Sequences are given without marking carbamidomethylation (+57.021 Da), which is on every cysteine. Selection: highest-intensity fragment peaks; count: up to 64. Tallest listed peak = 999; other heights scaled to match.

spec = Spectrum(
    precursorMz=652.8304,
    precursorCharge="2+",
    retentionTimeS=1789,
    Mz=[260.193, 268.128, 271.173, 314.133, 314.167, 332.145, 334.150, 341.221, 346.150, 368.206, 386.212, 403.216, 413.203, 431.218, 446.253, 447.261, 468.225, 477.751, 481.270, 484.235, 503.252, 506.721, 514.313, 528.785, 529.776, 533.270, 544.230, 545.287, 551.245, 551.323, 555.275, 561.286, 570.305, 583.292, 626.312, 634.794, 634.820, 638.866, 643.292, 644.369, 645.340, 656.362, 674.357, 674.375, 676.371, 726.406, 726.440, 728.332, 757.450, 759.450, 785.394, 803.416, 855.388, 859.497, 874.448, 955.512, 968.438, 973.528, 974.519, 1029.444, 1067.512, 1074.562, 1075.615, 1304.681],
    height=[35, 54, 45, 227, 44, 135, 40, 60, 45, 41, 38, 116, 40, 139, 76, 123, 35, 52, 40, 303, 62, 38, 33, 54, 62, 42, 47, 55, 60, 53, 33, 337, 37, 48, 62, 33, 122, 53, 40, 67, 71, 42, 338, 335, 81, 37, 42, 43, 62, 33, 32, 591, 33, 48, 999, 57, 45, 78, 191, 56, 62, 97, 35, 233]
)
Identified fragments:
| m/z | ion |
|---|---|
| 260.193 | y2 |
| 314.133 | b3-18 |
| 332.145 | b3 |
| 403.216 | a4 |
| 413.203 | b4-18 |
| 431.218 | b4 |
| 446.253 | y4 |
| 484.235 | b5-18 |
| 528.785 | y10-18^2+ |
| 561.286 | y5 |
| 656.362 | y6-18 |
| 674.375 | y6 |
| 785.394 | y7-18 |
| 803.416 | y7 |
| 874.448 | y8 |
| 955.512 | y9-18 |
| 973.528 | y9 |
| 1074.562 | y10 |
First choice: ETTVAELN(deam)DALK - very high, 98%
Precursor mass error: -3.4 ppm | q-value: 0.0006 | Taxon: Caulobacter vibrioides | Order not fixed by the main ion series: E1-T2, D9-A10, L11-K12

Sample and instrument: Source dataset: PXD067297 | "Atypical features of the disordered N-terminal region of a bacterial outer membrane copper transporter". The sample analysed here came from Caulobacter vibrioides NA1000. Periplasmic/OM extraction with Zwittergent, FASP digestion with trypsin or trypsin/Glu-C, nanoElute C18 column, timsTOF Pro PASEF, Mascot search. Sample conditions: strain: NA1000; medium: PYE. Peptides were produced with trypsin as the protease. Spectrometer: timsTOF Pro.